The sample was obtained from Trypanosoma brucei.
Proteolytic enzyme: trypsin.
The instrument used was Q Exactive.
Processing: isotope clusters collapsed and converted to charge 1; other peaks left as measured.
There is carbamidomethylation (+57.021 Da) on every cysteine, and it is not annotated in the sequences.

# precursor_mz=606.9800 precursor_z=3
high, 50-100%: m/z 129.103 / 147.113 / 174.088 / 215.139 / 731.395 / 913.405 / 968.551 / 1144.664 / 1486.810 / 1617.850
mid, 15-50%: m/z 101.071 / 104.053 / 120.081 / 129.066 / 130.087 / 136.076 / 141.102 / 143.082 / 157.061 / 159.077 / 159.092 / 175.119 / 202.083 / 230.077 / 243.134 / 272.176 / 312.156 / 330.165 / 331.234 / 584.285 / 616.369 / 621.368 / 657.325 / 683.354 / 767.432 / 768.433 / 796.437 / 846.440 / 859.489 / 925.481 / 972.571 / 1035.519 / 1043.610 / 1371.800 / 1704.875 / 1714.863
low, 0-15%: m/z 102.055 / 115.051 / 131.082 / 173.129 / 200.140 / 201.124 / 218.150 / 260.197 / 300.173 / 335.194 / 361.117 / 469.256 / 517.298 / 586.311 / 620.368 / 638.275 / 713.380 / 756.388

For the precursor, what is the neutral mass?
1817.918 Da, the result of (m/z minus 1.00728) times 3.

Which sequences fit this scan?
NSMDNITALKDVADALK
Confidence: secure, 99%

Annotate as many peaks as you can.
104.053 imm. M, 129.103 y1-H2O, 130.087 y1-NH3, 147.113 y1, 174.088 a2, 202.083 b2, 215.139 internal IT, 230.077 internal DN, 260.197 y2, 300.173 y6-NH3(2+), 331.234 y3, 361.117 internal MDN, 517.298 y5, 616.369 y6, 620.368 y12-H2O(2+), 713.380 y7-H2O, 731.395 y7, 859.489 y8, 972.571 y9, 1043.610 y10, 1144.664 y11, 1486.810 y14, 1617.850 y15, 1704.875 y16

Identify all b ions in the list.
b2.